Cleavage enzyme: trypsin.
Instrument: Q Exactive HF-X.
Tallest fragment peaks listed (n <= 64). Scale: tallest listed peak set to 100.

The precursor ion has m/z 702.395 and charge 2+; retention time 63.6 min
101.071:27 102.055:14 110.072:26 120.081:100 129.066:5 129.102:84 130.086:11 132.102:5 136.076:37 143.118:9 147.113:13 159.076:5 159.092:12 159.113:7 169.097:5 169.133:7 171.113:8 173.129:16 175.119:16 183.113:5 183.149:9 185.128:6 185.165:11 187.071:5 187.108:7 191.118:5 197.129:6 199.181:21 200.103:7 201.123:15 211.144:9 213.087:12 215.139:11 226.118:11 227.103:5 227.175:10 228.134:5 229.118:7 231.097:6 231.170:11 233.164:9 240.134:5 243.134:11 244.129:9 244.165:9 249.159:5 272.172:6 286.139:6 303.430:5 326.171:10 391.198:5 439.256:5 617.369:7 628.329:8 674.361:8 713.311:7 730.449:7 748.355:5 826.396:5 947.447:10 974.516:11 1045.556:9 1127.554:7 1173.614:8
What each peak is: 132.102 -> y1 +L; 231.170 -> y2 +V; 227.175 -> b2 +LL; 617.369 -> b5 +DKF; 730.449 -> b6 +I; 974.516 -> b8 +ED; 1045.556 -> b9 +A; 1173.614 -> b10 +Q; 628.329 -> b11-NH3 2+; 199.181 -> a2; 391.198 -> internal DKF; 101.071 -> Imm-Q; 102.055 -> Imm-E; 120.081 -> Imm-F
Match: LLDKFIEDAQVL
Confidence: 0.85
Close rivals: other, probability 0.15
Modifications: none; Formula: C65H106N14O20; Calculated monoisotopic mass: 1402.7708 Da; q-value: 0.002; Termini: one end was not made by the enzyme; Residues the ladder does not order: D3-F5, E7-D8